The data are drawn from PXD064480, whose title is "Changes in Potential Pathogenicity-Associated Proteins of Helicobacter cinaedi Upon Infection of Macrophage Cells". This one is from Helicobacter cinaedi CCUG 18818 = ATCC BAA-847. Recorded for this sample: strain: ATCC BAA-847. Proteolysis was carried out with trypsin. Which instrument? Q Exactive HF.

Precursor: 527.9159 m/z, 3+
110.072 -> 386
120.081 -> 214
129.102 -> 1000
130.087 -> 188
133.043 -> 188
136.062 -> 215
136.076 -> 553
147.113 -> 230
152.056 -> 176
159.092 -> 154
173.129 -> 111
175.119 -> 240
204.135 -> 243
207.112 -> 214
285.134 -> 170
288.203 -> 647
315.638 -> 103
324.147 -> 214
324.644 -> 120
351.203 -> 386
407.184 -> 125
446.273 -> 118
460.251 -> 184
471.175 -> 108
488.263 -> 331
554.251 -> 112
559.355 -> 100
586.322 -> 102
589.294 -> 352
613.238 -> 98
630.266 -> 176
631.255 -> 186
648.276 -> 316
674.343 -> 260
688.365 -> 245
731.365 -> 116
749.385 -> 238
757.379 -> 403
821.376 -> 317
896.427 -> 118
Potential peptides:
1. KSAC[+57.0215]NSIM[+15.9949]WHFGK [99%]
Modifications: carbamidomethylation on C4 and oxidation on M8 | Elemental formula: C69H104N20O19S2 | Theoretical neutral mass: 1580.7228 Da | Share of listed intensity explained: 53% | Bonds covered: 7 of 12 | Protein match: Aconitate hydratase B (acnB, A0AAI8QH17) | Protein positions: 249-261 | Organism: Helicobacter cinaedi | Order not fixed by the main ion series: K1-S6
Fragment annotation:
110.072 -> 386 <H immonium>
120.081 -> 214 <F immonium>
129.102 -> 1000 <y1-H2O>
130.087 -> 188 <y1-NH3>
133.043 -> 188 <C(cam) immonium>
136.062 -> 215 <unknown>
136.076 -> 553 <unknown>
147.113 -> 230 <y1>
152.056 -> 176 <unknown>
159.092 -> 154 <W immonium>
173.129 -> 111 <unknown>
175.119 -> 240 <unknown>
204.135 -> 243 <y2>
207.112 -> 214 <unknown>
285.134 -> 170 <unknown>
288.203 -> 647 <unknown>
315.638 -> 103 <b6-H2O^2+>
324.147 -> 214 <unknown>
324.644 -> 120 <b6^2+>
351.203 -> 386 <y3>
407.184 -> 125 <unknown>
446.273 -> 118 <unknown>
460.251 -> 184 <unknown>
471.175 -> 108 <unknown>
488.263 -> 331 <y4>
554.251 -> 112 <unknown>
559.355 -> 100 <unknown>
586.322 -> 102 <unknown>
589.294 -> 352 <unknown>
613.238 -> 98 <unknown>
630.266 -> 176 <b6-H2O>
631.255 -> 186 <b6-NH3>
648.276 -> 316 <b6>
674.343 -> 260 <y5>
688.365 -> 245 <unknown>
731.365 -> 116 <unknown>
749.385 -> 238 <unknown>
757.379 -> 403 <y6-CH4SO>
821.376 -> 317 <y6>
896.427 -> 118 <unknown>
Further peaks fit a co-eluting peptide: KIQESYM[+15.9949]VEGDLR/3 at m/z 528.60, with 175.12 y1 | 288.20 y2 | 460.25 y4 | 586.32 b5 | 589.29 y5 | 688.37 y6 | 749.39 b6